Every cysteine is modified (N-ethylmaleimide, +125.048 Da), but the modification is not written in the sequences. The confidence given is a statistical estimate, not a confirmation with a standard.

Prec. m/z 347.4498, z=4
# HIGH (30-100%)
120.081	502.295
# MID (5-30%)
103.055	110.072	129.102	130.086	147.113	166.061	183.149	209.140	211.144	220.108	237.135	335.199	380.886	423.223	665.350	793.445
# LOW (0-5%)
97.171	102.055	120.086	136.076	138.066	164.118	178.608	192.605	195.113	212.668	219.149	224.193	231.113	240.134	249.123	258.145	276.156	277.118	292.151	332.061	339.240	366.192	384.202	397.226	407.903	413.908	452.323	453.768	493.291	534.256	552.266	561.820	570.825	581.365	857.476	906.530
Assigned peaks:
147.113  y1
276.156  y2
423.223  y3
552.266  y4
665.350  y5
793.445  y6
397.226  y6^2
906.530  y7
453.768  y7^2
502.295  y8^2
335.199  y8^3
570.825  y9^2
380.886  y9^3
413.908  y10^3
384.202  b3
192.605  b3^2
129.102  y1-H2O
130.086  y1-NH3
258.145  y2-H2O
534.256  y4-H2O
493.291  y8-H2O^2
561.820  y9-H2O^2
366.192  b3-H2O
219.149  a2
183.149  internal PI-CO
209.140  internal VH-CO
211.144  internal PI
237.135  internal VH
249.123  internal EF-CO
277.118  internal EF
339.240  internal PIK
452.323  internal PIKL
581.365  internal PIKLE
102.055  imm E
110.072  imm H
120.081  imm F
Plausible peptides:
  FVHPIKLEFEK, probability 0.99
Modified residues: none
Chemical formula: C68H103N15O16
Bond coverage: 10 of 10
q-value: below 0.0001
Source protein: DNA polymerase delta catalytic subunit (PolD1, P54358)
Taxon: Drosophila melanogaster
Precursor neutral mass: 1385.770 Da

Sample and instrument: The biological source of the sample is Drosophila melanogaster. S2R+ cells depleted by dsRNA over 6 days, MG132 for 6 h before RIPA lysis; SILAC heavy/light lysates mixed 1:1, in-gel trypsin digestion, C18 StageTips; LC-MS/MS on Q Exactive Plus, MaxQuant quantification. Sample details: strain: S2R+; material: cells; genotype: control knockdown (lacZ dsRNA). Digestion: trypsin. Precursors were fragmented using HCD; instrument: Q Exactive Plus.